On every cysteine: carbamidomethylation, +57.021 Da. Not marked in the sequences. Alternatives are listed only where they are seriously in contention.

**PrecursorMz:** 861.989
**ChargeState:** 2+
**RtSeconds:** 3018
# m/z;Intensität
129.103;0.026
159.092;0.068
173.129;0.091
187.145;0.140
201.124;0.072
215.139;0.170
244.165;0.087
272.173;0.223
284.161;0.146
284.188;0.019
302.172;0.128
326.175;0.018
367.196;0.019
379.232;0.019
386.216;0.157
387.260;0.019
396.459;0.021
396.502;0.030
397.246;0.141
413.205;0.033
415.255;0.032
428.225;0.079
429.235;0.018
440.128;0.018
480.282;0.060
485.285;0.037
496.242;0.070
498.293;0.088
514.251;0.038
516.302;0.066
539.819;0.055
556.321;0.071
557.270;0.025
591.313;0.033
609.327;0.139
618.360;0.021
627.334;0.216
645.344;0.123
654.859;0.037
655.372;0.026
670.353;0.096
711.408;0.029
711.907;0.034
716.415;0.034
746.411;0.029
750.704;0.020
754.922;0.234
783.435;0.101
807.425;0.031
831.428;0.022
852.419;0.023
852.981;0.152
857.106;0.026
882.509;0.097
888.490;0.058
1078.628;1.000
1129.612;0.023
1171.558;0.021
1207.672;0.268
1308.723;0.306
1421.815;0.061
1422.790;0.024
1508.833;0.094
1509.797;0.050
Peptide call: TLSLTEPVVILEGHSK (confidence 0.99)
Molecular formula: C77H131N19O25
Calculated monoisotopic mass: 1721.9564 Da
Matched intensity: 73%
Cleavages seen: 10 of 15
Protein: Coronin-1C (CORO1C, Q9ULV4)
Residues: 116-131
Organism: Homo sapiens
Observed mass: 1721.963 Da
Order not fixed by the main ion series: T1-L2, P7-V8, G13-K16
Annotated peaks: y10 = 1078.628, y12 = 1308.723, y11 = 1207.672, y14 2+ = 754.922, b6-H2O = 627.334, b2 = 215.139, precursor-H2O 2+ = 852.981, b3-H2O = 284.161, b4-H2O = 397.246, a2 = 187.145, b3 = 302.172, b6 = 645.344, y7 = 783.435, y8 = 882.509, y6 = 670.353, y14 = 1508.833, internal LS-CO = 173.129, b5-H2O = 498.293, y4 = 428.225, internal LS = 201.124, b5 = 516.302, y13 = 1421.815, y10 2+ = 539.819, y12 2+ = 654.859, y13 2+ isotope = 711.907, b4 = 415.255, y14-NH3 2+ = 746.411, y13 2+ = 711.408, y1-H2O = 129.103, y5 = 557.270, a4 = 387.260

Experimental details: Sample from Homo sapiens. Dissociation method: HCD.